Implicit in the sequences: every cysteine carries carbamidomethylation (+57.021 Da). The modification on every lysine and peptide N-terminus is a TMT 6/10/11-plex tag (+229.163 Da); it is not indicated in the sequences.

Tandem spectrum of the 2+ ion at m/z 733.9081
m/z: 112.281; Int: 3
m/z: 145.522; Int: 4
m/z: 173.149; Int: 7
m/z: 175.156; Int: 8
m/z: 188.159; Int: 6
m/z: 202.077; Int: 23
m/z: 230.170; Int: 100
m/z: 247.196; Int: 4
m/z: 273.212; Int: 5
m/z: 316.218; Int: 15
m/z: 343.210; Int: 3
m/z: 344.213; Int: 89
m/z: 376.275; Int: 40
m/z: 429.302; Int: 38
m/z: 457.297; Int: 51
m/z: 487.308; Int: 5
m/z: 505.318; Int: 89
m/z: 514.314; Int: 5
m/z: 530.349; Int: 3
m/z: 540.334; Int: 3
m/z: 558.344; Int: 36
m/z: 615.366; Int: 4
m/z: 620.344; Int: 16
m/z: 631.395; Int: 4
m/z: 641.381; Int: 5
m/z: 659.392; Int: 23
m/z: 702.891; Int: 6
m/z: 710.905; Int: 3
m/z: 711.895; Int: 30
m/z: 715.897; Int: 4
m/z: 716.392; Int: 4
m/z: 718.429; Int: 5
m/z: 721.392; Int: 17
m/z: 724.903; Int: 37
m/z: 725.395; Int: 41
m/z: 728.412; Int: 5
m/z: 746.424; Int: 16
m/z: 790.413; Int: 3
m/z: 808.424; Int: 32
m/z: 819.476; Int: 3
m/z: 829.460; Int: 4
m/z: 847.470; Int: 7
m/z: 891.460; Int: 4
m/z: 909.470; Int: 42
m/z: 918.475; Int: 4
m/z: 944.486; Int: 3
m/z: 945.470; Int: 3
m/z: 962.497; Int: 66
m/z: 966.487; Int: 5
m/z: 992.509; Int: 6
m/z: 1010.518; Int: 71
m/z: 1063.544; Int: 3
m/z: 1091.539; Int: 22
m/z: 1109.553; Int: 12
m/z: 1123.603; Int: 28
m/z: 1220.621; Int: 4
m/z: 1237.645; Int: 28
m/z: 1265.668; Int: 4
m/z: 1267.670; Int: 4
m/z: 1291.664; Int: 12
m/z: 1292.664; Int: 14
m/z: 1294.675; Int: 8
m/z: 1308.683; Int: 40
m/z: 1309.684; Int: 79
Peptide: NITTSTDEK
Match probability: 99%
Competing matches: none close
PTMs: only the fixed ones
Error: -0.9 ppm
Explained intensity: 74%
Backbone bonds with an ion: 8 of 8
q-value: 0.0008
Stretches of unproven order: none
Identified fragments:
m/z: 112.281; Int: 3 = none
m/z: 145.522; Int: 4 = none
m/z: 173.149; Int: 7 = none
m/z: 175.156; Int: 8 = none
m/z: 188.159; Int: 6 = none
m/z: 202.077; Int: 23 = none
m/z: 230.170; Int: 100 = intact tag
m/z: 247.196; Int: 4 = none
m/z: 273.212; Int: 5 = none
m/z: 316.218; Int: 15 = a1
m/z: 343.210; Int: 3 = none
m/z: 344.213; Int: 89 = b1
m/z: 376.275; Int: 40 = y1
m/z: 429.302; Int: 38 = a2
m/z: 457.297; Int: 51 = b2
m/z: 487.308; Int: 5 = y2-H2O
m/z: 505.318; Int: 89 = y2
m/z: 514.314; Int: 5 = none
m/z: 530.349; Int: 3 = a3
m/z: 540.334; Int: 3 = b3-H2O
m/z: 558.344; Int: 36 = b3
m/z: 615.366; Int: 4 = none
m/z: 620.344; Int: 16 = y3
m/z: 631.395; Int: 4 = a4
m/z: 641.381; Int: 5 = b4-H2O
m/z: 659.392; Int: 23 = b4
m/z: 702.891; Int: 6 = none
m/z: 710.905; Int: 3 = none
m/z: 711.895; Int: 30 = none
m/z: 715.897; Int: 4 = none
m/z: 716.392; Int: 4 = none
m/z: 718.429; Int: 5 = a5
m/z: 721.392; Int: 17 = y4
m/z: 724.903; Int: 37 = parent-H2O 2+
m/z: 725.395; Int: 41 = parent-NH3 2+
m/z: 728.412; Int: 5 = b5-H2O
m/z: 746.424; Int: 16 = b5
m/z: 790.413; Int: 3 = y5-H2O
m/z: 808.424; Int: 32 = y5
m/z: 819.476; Int: 3 = a6
m/z: 829.460; Int: 4 = b6-H2O
m/z: 847.470; Int: 7 = b6
m/z: 891.460; Int: 4 = y6-H2O
m/z: 909.470; Int: 42 = y6
m/z: 918.475; Int: 4 = none
m/z: 944.486; Int: 3 = b7-H2O
m/z: 945.470; Int: 3 = b7-NH3
m/z: 962.497; Int: 66 = b7
m/z: 966.487; Int: 5 = none
m/z: 992.509; Int: 6 = y7-H2O
m/z: 1010.518; Int: 71 = y7
m/z: 1063.544; Int: 3 = a8
m/z: 1091.539; Int: 22 = b8
m/z: 1109.553; Int: 12 = none
m/z: 1123.603; Int: 28 = y8
m/z: 1220.621; Int: 4 = none
m/z: 1237.645; Int: 28 = none
m/z: 1265.668; Int: 4 = none
m/z: 1267.670; Int: 4 = none
m/z: 1291.664; Int: 12 = none
m/z: 1292.664; Int: 14 = none
m/z: 1294.675; Int: 8 = none
m/z: 1308.683; Int: 40 = none
m/z: 1309.684; Int: 79 = none

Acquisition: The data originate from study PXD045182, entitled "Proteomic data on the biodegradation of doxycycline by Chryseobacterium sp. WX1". The sample originates from Chryseobacterium sp. P567. Recorded for this sample: strain: WX1; material: cells; time: 24 h; medium: doxycycline degradation medium. The sample was digested using trypsin. Fragmentation was carried out by HCD, with Orbitrap Exploris 480 as the instrument.